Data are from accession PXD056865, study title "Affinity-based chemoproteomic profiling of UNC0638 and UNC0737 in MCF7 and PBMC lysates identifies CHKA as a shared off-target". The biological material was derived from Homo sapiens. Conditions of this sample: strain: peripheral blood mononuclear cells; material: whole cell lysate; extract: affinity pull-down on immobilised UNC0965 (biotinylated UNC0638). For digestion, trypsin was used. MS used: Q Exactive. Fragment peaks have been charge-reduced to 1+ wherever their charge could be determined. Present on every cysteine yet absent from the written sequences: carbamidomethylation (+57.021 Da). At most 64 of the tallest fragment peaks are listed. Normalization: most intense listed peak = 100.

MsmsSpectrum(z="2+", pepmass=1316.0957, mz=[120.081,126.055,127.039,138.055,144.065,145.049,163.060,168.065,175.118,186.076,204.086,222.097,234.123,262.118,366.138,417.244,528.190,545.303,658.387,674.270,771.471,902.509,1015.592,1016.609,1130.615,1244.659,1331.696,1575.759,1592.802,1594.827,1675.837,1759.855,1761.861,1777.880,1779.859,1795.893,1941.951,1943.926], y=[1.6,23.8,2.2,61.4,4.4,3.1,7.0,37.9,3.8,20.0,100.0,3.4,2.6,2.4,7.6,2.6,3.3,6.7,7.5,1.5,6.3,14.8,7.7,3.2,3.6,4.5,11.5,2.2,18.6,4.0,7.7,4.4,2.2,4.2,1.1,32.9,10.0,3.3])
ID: N(HexNAc2Hex3Fuc1)FSNDIMLLQLER (0.90)
Modifications: an N-glycan of composition HexNAc2Hex3Fuc1 on N1 | Chemical formula: C109H179N21O51S | Calculated mass: 2630.1780 Da | Observed mass: 2630.177 Da | Residues the ladder does not order: N1-F2, L11-E12
Peak identities: 204.09 -> ox HexNAc | 138.06 -> ox HexNAc fragment | 168.07 -> ox HexNAc-2H2O | 1795.89 -> Y1 | 186.08 -> ox HexNAc-H2O | 1592.80 -> Y0 | 902.51 -> y7 | 1331.70 -> y11 | 1941.95 -> Y1+Fuc | 1015.59 -> y8 | 366.14 -> ox HexHexNAc | 658.39 -> y5 | 545.30 -> y4 | 771.47 -> y6 | 1244.66 -> y10 | 144.07 -> ox HexNAc fragment | 175.12 -> y1 | 1130.62 -> y9 | 528.19 -> ox Hex2HexNAc | 234.12 -> a2 | 417.24 -> y3 | 262.12 -> b2 | 120.08 -> immonium F | 674.27 -> b6-NH3